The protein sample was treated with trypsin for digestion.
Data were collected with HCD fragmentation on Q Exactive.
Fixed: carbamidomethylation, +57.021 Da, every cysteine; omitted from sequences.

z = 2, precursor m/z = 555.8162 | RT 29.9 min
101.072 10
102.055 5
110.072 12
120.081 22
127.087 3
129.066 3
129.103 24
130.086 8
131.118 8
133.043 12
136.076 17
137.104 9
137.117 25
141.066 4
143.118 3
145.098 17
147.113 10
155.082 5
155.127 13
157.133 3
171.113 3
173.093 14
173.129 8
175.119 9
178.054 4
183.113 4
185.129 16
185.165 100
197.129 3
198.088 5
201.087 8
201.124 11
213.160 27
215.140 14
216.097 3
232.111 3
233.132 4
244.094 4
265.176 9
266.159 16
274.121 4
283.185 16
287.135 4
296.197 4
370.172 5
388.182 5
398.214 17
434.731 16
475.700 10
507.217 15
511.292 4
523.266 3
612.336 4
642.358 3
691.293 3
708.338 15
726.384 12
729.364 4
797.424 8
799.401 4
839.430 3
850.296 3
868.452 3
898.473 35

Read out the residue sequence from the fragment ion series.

From precursor m/z 555.8162 and charge 2+, the neutral mass comes to 1109.618 Da.

y ions in order from the C-terminus, measured from water plus a proton (19.018):
y1 155.127: +136.109 = K(+8.01)
y2 283.185: +128.058 = Q
y3 398.214: +115.029 = D
y4 511.292: +113.078 = L/I
y5 612.336: +101.044 = T
y6 726.384: +114.048 = N
y7 797.424: +71.040 = A
y8 898.473: +101.049 = T
Last y ion to MH+: 212.15 = a gap that fits L/I + V (order open)

These singly charged ions give only part of the sequence: [212.15]TANTLDQK(+8.01). L = Leu or Ile.

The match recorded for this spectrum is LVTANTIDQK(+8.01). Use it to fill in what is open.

The gap of 212.15 is LV, calculated 212.152.
Calculated mass 1109.617 Da; observed 1109.618 Da.

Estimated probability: 99%
Explained peaks:
  101.072 imm Q
  137.117 y1-H2O
  155.127 y1
  185.165 a2
  213.160 b2
  265.176 y2-H2O
  266.159 y2-NH3
  283.185 y2
  287.135 internal TAN
  296.197 b3-H2O
  388.182 internal TANT
  398.214 y3
  511.292 y4
  612.336 y5
  726.384 y6
  797.424 y7
  898.473 y8